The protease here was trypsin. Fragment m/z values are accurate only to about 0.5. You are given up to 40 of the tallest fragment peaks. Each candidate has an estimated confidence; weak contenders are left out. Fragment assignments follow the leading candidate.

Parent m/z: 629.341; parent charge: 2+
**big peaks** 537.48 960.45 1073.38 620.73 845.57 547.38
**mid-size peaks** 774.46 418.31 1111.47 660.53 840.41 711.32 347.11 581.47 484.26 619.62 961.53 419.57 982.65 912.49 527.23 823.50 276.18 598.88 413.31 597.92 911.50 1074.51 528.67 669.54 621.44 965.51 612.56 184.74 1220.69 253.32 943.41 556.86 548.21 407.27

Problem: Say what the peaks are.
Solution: 276.18 y2; 347.11 y3; 418.31 y4; 547.38 y5; 660.53 y6; 774.46 y7; 845.57 y8; 960.45 y9; 1073.38 y10; 537.48 y10^2+; 413.31 b4; 484.26 b5; 711.32 b7; 840.41 b8; 911.50 b9; 982.65 b10; 1111.47 b11; 943.41 y9-NH3; 823.50 b8-NH3; 965.51 b10-NH3; 620.73 parent-H2O^2+; 548.21 y5 13C; 961.53 y9 13C; 1074.51 y10 13C

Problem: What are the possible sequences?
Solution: ALLDANIEAAEK (secure, 99%)